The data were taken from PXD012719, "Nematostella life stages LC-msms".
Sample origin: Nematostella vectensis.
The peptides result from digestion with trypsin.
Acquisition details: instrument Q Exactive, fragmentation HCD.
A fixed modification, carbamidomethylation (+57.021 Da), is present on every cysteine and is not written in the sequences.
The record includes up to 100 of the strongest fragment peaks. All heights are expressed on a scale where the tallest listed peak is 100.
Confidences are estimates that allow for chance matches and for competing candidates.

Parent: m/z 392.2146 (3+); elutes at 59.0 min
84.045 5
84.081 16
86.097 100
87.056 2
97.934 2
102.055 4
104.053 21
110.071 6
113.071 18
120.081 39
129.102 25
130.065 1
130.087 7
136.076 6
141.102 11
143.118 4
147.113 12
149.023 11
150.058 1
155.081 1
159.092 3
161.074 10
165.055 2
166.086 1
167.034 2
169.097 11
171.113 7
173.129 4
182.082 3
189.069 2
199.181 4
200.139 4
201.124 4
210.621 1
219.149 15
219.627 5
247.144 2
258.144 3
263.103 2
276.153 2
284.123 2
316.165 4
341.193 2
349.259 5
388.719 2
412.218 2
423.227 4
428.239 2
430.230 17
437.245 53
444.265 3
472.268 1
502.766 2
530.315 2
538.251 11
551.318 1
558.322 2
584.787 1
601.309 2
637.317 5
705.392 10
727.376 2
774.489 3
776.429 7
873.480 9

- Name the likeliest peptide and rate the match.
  {"LGMPAFKPGEK": "99%"}

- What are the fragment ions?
  84.045 [E-H2O immonium], 84.081 [K-NH3 immonium], 86.097 [L/I immonium], 102.055 [E immonium], 104.053 [M immonium], 120.081 [F immonium], 129.102 [y1-H2O], 130.087 [y1-NH3], 141.102 [int. PA-CO], 143.118 [a2], 147.113 [y1], 155.081 [int. PG], 161.074 [int. GM-CO], 169.097 [int. PA], 171.113 [b2], 189.069 [int. GM], 258.144 [y2-H2O], 276.153 [y2], 284.123 [int. PGE], 316.165 [int. PAF], 388.719 [y7++], 412.218 [y4-H2O], 428.239 [y8-H2O++], 430.230 [y4], 437.245 [y8++], 502.766 [y9++], 558.322 [y5], 705.392 [y6], 776.429 [y7], 873.480 [y8]

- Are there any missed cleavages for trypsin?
  Missed cleavages: none.